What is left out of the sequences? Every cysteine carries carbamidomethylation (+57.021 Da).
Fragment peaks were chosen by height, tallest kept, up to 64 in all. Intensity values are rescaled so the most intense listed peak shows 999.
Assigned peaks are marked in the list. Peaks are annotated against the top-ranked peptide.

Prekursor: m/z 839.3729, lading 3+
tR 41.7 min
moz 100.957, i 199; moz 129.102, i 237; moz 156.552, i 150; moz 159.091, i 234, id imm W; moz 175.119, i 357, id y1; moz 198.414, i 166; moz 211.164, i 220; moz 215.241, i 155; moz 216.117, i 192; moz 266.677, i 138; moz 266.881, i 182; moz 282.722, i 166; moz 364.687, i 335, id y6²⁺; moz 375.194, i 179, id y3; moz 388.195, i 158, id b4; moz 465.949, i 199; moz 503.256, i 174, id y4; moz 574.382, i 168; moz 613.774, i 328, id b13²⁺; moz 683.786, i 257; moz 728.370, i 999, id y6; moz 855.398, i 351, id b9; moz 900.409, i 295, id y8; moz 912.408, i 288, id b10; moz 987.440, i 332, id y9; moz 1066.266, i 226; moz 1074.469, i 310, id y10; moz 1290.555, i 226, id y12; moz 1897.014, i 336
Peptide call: SGSRPSPGEGWGASESSGDPQQAER
P(correct): 90%
Not ruled out: none close
Modified residues: none; Formula: C101H154N34O42; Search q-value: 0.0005; Precursor neutral mass: 2515.097 Da; Residues whose order the peaks leave open: S1-R4, P5-E9, W11-A13, S14-E15, G18-D19, P20-Q21, A23-E24

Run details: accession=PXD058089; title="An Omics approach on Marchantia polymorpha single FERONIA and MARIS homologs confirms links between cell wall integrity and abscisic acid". The sample was taken from Marchantia polymorpha. Sample details: run type: fraction series; material: thallus with rhizoids; pooled conditions: Tak-1, Tak-2, Mpfer-1, Mpmri-1; extract: strong cation exchange fractionation; fraction: SCX fraction 7. For digestion, trypsin was used. Instrument used: Q Exactive Plus. Fragmentation used: HCD.